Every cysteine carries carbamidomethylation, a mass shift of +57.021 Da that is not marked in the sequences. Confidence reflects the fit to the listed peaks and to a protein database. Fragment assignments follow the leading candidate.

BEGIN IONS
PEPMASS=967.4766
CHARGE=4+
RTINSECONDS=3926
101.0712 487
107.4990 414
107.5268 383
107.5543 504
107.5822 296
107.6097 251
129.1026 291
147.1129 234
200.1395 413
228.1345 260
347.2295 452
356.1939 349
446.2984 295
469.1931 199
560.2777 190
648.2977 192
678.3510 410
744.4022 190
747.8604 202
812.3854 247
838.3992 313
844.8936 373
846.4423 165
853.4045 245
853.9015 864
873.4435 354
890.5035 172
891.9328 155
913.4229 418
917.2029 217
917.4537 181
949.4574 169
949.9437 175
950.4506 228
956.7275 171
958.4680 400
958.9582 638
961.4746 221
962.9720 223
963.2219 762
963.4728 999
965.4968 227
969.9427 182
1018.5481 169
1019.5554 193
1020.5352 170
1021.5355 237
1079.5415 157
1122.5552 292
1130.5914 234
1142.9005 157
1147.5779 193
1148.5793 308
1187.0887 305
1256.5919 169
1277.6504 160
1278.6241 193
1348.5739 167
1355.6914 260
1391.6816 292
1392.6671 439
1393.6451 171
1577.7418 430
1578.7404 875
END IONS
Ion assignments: y5 = 560.2777; y7 +AL = 744.4022; y8 +E = 873.4435; y11 +GSI = 1130.5914; y13 +PQ = 1355.6914; y13(2+) = 678.3510; y20(2+) = 1021.5355; y22(2+) +SD = 1122.5552; y23(2+) +E = 1187.0887; y32(3+) = 1142.9005; b11(2+) = 648.2977; b13(2+) +AK = 747.8604; b14(2+) +E = 812.3854; b16(2+) +SD = 913.4229; b17(2+) +I = 969.9427; b23(2+) = 1256.5919; y25-H2O(2+) = 1277.6504; precursor-H2O(4+) = 962.9720; precursor-NH3(4+) = 963.2219; imm(Q) = 101.0712; precursor-NH3(4+) M+1 = 963.4728
Proposed sequence: MATHFEHLAEQAKESDITAGKDTPQGSIEALQAGER - 0.90
Mods: none
Precursor error: +6.0 ppm
Backbone bonds with an ion: 11 of 35
Looks chimeric with: NLQGENEEEDSGAIVTVK (2+, m/z 966.47): y1 = 147.1129; b2 = 228.1345; y3 = 347.2295; b3 = 356.1939; y4 = 446.2984; y10 = 1018.5481

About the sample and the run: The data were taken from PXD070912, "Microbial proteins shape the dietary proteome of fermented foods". Sample details: material: tempeh; extract: SDS lysate, S-Trap tryptic peptides. The peptides come from proteins digested with trypsin. Instrument = Orbitrap Exploris 480; fragmentation = HCD.